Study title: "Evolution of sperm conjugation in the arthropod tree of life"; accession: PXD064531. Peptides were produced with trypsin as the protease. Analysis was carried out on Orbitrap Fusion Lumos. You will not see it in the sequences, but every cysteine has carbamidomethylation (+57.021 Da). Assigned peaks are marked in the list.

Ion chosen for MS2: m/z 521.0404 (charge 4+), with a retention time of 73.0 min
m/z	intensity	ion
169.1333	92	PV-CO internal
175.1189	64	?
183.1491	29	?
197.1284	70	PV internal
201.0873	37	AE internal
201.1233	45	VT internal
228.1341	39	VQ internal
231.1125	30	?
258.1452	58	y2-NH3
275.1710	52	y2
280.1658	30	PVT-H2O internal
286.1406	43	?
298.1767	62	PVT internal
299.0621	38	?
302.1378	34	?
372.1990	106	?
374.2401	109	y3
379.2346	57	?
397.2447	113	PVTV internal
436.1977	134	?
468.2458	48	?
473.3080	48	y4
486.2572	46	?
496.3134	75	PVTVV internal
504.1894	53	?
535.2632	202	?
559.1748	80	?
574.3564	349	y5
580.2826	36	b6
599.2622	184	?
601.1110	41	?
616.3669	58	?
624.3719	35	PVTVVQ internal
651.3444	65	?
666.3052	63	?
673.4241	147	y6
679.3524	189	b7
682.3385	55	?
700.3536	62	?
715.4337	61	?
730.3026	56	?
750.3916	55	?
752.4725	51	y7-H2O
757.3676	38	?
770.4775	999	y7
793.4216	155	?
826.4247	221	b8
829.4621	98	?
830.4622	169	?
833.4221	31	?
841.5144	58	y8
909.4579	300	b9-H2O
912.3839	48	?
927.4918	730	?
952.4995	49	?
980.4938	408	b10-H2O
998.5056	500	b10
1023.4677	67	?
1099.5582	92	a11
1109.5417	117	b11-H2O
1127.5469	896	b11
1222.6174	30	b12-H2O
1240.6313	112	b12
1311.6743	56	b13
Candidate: KAHDAGVFTAELAPVTVVQK
Conf.: high, 99%
Modifications: none
Chemical formula: C94H153N25O28
Calculated mass: 2080.1317 Da
Cleavages seen: 12 of 19
Protein: Thiolase N-terminal domain-containing protein (g.26130, A0A1B6GZ17)
Precursor neutral mass: 2080.132 Da
Residues whose order the peaks leave open: K1-G6, T9-A10, Q19-K20
Probably mixed in: VGEVTVDMMYGGM[+15.9949]R/3 at m/z 520.90, with 175.12 = y1; 286.14 = b3; 436.20 = y4; 486.26 = b5; 599.26 = y5; 700.35 = b7; 730.30 = y6